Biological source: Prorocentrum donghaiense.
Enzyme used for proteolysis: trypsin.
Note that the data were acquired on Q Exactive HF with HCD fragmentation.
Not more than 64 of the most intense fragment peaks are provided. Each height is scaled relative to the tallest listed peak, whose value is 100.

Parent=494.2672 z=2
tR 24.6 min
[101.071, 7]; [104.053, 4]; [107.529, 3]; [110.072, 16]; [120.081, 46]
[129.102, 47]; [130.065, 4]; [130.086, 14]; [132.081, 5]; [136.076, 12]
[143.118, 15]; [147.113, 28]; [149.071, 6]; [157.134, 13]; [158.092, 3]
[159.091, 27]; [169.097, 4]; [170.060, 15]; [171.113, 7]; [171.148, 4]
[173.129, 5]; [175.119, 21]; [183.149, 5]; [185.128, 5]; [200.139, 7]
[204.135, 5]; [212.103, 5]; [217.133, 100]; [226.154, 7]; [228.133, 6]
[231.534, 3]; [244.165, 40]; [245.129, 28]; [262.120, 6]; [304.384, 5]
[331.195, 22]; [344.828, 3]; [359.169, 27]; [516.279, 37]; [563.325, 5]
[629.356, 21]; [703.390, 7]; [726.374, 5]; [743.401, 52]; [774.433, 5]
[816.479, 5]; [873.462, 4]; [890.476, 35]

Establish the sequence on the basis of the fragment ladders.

The neutral mass is 986.520 Da for the 2+ precursor at m/z 494.2672.

The y-ion series, read from the C-terminus, with a start of 19.018 (water plus a proton):
y1 147.113: +128.095 = K
y2 244.165: +97.052 = P
y3 331.195: +87.030 = S
y5 516.279: +185.084 = maybe A + N, or G + Q; order not shown
y6 629.356: +113.077 = L/I
y7 743.401: +114.045 = N
y8 890.476: +147.075 = F
Remainder from the last y ion to MH+: 97.05 = P

The b series is read from the N-terminus and starts from a proton (1.007):
b2 245.129: +244.122 = maybe F + P, or L/I + M; order not shown
b3 359.169: +114.040 = N

So far the sequence reads PFNL[185.084]SPK, with masses in place of the unread parts. Leu and Ile weigh the same, so both are written L.

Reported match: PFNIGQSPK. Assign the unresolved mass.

- GQ: calculated 185.080, observed 185.084
The peptide's calculated mass is 986.519 Da.

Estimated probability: 99%
Annotation: immonium Q at 101.071; immonium F at 120.081; y1-H2O at 129.102; y1-NH3 at 130.086; internal-IG-CO at 143.118; y1 at 147.113; internal-IG at 171.113; internal-NI-CO at 200.139; a2 at 217.133; y2-H2O at 226.154; internal-NI at 228.133; y2 at 244.165; b2 at 245.129; internal-FN at 262.120; y3 at 331.195; b3 at 359.169; y5 at 516.279; y6 at 629.356; y7-NH3 at 726.374; y7 at 743.401; y8-NH3 at 873.462; y8 at 890.476